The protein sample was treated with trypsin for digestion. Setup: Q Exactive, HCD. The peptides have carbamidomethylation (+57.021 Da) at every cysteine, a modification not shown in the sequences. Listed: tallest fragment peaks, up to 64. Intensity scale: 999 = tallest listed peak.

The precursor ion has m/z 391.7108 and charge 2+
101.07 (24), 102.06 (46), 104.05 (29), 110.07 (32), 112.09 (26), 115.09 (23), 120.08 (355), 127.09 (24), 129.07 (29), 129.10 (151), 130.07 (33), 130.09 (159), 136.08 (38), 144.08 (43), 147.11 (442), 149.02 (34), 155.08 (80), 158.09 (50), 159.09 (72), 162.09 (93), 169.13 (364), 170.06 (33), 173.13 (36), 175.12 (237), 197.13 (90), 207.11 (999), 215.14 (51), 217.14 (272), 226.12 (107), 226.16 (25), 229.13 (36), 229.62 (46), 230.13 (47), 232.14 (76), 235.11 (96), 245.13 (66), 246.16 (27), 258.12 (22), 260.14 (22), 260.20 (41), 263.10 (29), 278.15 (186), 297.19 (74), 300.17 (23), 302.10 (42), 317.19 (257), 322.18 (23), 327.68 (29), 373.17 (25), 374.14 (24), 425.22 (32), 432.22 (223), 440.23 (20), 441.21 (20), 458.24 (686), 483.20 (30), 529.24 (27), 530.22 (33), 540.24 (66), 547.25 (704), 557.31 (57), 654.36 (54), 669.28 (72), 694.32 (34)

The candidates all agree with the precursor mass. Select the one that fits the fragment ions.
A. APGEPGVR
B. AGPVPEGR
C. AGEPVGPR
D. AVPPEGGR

(B)
Count of matched b and y ions: 3 for A, 9 for B, 4 for C and 2 for D.

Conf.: 98%
Peak labels:
- y1 +R, 175.12
- y2 +G, 232.14
- y4 +PE, 458.24
- y4(2+), 229.62
- y5 +V, 557.31
- y6 +P, 654.36
- y6(2+), 327.68
- b2 +AG, 129.07
- b3 +P, 226.12
- y1-NH3, 158.09
- y4-H2O, 440.23
- y4-NH3, 441.21
- a2, 101.07
- immonium E, 102.06
- immonium R-NH3, 112.09